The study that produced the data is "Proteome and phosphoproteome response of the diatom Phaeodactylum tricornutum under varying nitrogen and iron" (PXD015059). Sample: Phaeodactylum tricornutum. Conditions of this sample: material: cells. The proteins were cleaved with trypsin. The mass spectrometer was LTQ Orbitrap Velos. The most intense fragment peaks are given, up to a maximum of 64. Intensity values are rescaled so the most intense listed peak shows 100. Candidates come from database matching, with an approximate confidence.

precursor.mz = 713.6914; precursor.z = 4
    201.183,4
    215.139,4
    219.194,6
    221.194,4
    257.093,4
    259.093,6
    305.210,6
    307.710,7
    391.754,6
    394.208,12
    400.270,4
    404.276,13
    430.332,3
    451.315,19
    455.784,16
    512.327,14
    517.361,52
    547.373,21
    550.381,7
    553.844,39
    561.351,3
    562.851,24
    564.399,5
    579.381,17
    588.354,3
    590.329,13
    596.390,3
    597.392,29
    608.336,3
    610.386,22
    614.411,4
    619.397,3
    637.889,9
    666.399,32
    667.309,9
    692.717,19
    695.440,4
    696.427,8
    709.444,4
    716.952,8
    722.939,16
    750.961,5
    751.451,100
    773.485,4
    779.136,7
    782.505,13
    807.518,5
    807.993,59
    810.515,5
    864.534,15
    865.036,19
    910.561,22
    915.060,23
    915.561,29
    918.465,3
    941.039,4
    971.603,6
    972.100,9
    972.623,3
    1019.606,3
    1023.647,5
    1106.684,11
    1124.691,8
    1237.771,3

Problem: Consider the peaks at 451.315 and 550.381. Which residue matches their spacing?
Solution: The gap equals 99.066 and corresponds to valine (V), which has a residue mass of 99.068.

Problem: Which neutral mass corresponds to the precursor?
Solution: Result 2850.736 Da; calc: (m/z − 1.00728) × 4.

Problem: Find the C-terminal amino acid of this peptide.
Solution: Lysine, i.e. K.

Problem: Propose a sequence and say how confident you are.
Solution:
#1 (itraq8)-VLPPAQLTILGLGVRPDTGVVK(itraq8), probability 99%

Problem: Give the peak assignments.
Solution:
215.14 int. LT
305.21 cleaved tag
394.21 int. PPAQ
404.28 b1
451.32 y1
517.36 b2
550.38 y2
588.35 y8²⁺
608.34 int. PPAQLT
614.41 b3
637.89 y9²⁺
666.40 y10²⁺
709.44 parent-NH3⁴⁺
722.94 y11²⁺
751.45 y12²⁺
779.14 y20³⁺
782.51 b5
807.52 y5
807.99 y13²⁺
864.53 y14²⁺
865.04 y14²⁺+i
910.56 b6
915.06 y15²⁺
915.56 y15²⁺+i
971.60 y16²⁺
972.10 y16²⁺+i
1019.61 y7
1023.65 b7
1106.68 b8-H2O
1124.69 b8
1237.77 b9

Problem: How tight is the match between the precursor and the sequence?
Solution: We calculate m/z 713.6953, so the error is -5.4 ppm.

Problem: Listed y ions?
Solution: y1, y2, y5, y7, y8, y9, y10, y11, y12, y13, y14, y15, y16 and y20.

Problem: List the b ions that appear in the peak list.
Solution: b1, b2, b3, b5, b6, b7, b8 and b9.

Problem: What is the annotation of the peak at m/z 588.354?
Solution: The ion y8²⁺ accounts for m/z 588.354: the last 8 residues (RPDTGVVK), charge 2+.